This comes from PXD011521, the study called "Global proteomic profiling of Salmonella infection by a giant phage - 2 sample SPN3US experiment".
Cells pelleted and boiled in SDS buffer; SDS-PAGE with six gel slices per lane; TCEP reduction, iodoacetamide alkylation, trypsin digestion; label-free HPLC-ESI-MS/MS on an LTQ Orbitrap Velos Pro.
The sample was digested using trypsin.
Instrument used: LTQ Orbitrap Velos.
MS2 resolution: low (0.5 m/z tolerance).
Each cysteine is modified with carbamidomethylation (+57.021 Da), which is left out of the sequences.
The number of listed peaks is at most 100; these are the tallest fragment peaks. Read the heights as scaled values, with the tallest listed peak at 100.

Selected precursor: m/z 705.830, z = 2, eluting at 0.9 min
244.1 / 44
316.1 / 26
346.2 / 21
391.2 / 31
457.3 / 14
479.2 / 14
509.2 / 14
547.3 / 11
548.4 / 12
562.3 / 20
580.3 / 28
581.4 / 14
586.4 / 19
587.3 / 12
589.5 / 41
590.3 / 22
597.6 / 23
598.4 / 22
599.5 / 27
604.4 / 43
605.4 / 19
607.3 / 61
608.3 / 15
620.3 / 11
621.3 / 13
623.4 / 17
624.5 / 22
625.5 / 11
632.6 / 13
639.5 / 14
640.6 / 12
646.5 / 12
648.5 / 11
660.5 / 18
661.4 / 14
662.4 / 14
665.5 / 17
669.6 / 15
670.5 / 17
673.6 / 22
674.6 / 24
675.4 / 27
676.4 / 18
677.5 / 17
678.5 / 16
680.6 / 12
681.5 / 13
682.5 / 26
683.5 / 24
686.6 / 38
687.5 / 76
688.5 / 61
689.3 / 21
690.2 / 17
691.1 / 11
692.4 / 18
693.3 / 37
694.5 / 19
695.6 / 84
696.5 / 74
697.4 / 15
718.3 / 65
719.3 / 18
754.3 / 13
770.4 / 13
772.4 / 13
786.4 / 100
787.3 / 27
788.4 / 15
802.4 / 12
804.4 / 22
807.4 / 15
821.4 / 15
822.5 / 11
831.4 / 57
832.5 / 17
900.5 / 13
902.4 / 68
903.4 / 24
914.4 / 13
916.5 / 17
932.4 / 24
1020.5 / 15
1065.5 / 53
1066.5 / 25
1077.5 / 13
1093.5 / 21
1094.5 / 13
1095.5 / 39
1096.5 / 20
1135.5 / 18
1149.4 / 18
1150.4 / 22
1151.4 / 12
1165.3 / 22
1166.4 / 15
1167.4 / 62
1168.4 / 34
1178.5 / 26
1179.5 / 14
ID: TDVYQW(diox)ENVPK (probable)
Elemental formula: C63H91N15O22
Share of listed intensity explained: 20%
Cleavages seen: 6 of 10
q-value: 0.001
Measured neutral mass: 1409.645 Da
Peak assignments:
y2 244.1
y4 457.3
y5 586.4
y6 804.4
y7 932.4
y8 1095.5
y8 2+ 548.4
b3 316.1
b4 479.2
b5 607.3
b9 1167.4
y7-H2O 914.4
y8-H2O 1077.5
b9-H2O 1149.4
b9-NH3 1150.4
b5 13C 608.3
y8 13C 1096.5
b9-NH3 13C 1151.4
b9 13C 1168.4